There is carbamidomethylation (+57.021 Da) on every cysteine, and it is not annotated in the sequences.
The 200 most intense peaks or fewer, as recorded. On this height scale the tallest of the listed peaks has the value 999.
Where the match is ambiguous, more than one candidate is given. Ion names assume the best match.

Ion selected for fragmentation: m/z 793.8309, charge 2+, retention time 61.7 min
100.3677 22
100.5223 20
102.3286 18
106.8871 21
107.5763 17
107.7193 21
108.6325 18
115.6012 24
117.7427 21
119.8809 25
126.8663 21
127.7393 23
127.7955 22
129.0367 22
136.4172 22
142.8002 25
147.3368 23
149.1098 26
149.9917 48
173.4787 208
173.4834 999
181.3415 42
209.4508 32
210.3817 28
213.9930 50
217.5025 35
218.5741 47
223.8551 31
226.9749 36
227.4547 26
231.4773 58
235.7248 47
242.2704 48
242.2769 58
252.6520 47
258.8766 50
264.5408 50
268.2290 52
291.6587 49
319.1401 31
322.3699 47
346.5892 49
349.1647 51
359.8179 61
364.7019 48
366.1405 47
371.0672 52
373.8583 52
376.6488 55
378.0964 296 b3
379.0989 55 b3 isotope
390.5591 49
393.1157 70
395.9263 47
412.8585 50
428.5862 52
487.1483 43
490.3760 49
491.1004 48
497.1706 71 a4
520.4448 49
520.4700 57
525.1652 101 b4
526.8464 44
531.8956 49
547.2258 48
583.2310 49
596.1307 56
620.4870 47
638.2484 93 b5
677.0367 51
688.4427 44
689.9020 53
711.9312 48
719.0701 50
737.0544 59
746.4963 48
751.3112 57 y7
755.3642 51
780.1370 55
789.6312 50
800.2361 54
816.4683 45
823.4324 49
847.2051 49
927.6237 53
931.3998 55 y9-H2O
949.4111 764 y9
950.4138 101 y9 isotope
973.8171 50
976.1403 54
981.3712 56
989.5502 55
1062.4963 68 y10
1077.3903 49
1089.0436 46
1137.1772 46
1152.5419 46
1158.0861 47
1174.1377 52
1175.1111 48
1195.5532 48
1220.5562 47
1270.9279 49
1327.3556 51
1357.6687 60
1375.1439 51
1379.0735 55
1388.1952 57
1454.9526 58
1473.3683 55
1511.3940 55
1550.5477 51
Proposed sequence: DDM[+15.9949]FLPTGTDESDK, probability 0.90
Modified residues: oxidation on M3
Precursor mass error: +1.2 ppm
Backbone bonds with an ion: 4 of 13
Protein match: Eukaryotic translation initiation factor 5A (CHLRE_02g097400v5, A8I297)
Protein's organism: Chlamydomonas reinhardtii
Observed mass: 1585.647 Da
Order taken from the database: D1-M3, P6-T7, G8-K14

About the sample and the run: Species: Chlamydomonas reinhardtii. Sample details: material: soluble secretome of mating gametes; extract: SDS-PAGE gel slice, tryptic digest. Proteins were proteolysed with trypsin. Instrument: Orbitrap Fusion, HCD.